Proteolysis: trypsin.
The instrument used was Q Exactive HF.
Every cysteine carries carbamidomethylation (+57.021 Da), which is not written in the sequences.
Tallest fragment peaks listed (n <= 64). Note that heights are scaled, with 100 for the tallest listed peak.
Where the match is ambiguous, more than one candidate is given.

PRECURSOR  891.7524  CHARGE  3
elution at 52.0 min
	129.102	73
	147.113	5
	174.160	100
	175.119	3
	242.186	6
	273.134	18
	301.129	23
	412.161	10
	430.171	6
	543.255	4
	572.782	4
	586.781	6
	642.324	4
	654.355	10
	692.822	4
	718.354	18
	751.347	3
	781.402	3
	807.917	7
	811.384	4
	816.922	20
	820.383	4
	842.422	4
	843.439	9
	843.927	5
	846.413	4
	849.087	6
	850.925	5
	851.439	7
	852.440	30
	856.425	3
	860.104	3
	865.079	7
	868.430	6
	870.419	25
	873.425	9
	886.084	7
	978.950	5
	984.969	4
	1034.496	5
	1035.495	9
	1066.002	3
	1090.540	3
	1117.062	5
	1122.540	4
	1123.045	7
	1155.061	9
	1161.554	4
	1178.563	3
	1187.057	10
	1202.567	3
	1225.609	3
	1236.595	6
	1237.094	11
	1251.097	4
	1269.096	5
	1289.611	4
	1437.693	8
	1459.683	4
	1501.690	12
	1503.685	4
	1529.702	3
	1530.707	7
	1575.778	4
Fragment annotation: {"175.119": "y1+", "718.354": "y6+", "1161.554": "y10+", "1289.611": "y11+", "1501.690": "y13+", "751.347": "y13++", "1066.002": "y18++", "1122.540": "y19++", "1187.057": "y20++", "301.129": "b2+", "430.171": "b3+", "543.255": "b4+", "642.324": "b5+", "1035.495": "b8+", "586.781": "b9++", "692.822": "b11++", "654.355": "y6-CH4SO+", "1225.609": "y11-CH4SO+", "1437.693": "y13-CH4SO+", "1090.540": "y19-CH4SO++", "1155.061": "y20-CH4SO++", "412.161": "b3-H2O+", "273.134": "a2+", "870.419": "p-CH4SO+++", "886.084": "p-NH3+++", "1123.045": "y19++ 13C"}
Peptide call: HYEIVFM(ox)VHPDQSEQVPGM(ox)IER
ID confidence: good
PTMs: oxidation on M7 and oxidation on M19; Elemental formula: C117H177N31O37S2; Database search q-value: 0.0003; Order not fixed by the main ion series: H1-Y2, F6-V8, P10-D11, S13-V16, P17-E21